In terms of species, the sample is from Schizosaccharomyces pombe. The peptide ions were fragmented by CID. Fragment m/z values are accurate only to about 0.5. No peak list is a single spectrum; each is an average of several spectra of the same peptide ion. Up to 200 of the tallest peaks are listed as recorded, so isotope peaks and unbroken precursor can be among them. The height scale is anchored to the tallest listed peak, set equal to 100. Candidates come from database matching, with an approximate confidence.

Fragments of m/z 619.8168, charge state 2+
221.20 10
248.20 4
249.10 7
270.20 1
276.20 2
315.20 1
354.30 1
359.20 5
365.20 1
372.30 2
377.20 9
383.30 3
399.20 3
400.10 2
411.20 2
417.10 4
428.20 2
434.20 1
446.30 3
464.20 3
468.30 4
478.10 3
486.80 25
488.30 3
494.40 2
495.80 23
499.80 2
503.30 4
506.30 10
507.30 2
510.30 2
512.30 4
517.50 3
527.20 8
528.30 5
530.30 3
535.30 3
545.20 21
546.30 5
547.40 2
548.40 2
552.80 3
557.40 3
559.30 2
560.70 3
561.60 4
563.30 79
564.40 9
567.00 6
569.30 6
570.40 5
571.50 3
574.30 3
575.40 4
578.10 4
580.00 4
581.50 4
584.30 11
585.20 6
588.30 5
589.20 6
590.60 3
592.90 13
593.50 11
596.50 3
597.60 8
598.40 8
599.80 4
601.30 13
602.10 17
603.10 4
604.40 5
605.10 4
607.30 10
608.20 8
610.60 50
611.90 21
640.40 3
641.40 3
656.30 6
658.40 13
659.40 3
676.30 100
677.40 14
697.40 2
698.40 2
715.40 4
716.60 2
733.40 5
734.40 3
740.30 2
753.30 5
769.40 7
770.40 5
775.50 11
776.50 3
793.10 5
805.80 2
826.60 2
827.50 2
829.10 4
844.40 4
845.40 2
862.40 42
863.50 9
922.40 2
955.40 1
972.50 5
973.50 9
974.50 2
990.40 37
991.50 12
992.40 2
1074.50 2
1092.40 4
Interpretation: TFQSVIGEETK (99%)
Modified residues: none; Calculated mass: 1237.6190 Da; Explained intensity: 58%; From protein: Tryptophan synthase (trp2, O13831); Taxon: Schizosaccharomyces pombe
Ions assigned:
a2 221.20
y2 248.20
b2 249.10
b3 or y3 377.20
b4-H2O 446.30
b4 464.20
y9-H2O^2+ 486.80
y9^2+ 495.80
y4 506.30
y4 iso1 507.30
b5-H2O or y5-H2O 545.20
y5 563.30
y5 iso1 564.40
parent-H2O^2+ 610.60
b6-H2O 658.40
y6 676.30
y6 iso1 677.40
b7-H2O 715.40
b7-H2O iso1 716.60
b7 733.40
b7 iso1 734.40
y7 775.50
y7 iso1 776.50
y8 or b8 862.40
y9-H2O 972.50
b9-H2O or y9-NH3 973.50
y9 990.40
b9 991.50
b9 iso1 992.40
b10-H2O 1074.50